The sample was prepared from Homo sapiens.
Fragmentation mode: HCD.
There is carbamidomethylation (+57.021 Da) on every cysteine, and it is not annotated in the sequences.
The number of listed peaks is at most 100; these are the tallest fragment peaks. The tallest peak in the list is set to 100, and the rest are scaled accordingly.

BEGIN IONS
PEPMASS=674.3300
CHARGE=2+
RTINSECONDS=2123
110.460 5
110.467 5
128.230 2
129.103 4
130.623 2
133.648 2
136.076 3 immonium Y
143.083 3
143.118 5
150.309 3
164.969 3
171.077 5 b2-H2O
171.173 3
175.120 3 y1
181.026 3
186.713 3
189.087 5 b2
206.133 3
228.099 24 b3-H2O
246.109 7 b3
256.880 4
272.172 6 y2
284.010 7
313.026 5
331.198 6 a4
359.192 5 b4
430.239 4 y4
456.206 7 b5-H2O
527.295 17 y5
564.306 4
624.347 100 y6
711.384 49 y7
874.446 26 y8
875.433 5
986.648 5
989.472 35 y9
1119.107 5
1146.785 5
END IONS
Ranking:
1) STGLDYSPPSAPR	almost certain
Modified residues: none; Formula: C58H90N16O21; Theoretical neutral mass: 1346.6466 Da; Explained intensity: 78%; Protein: Ataxin-1 (ATXN1, P54253); Location: 82-94; Species: Homo sapiens; Neutral mass: 1346.645 Da; Residues whose order the peaks leave open: S1-T2, S10-A11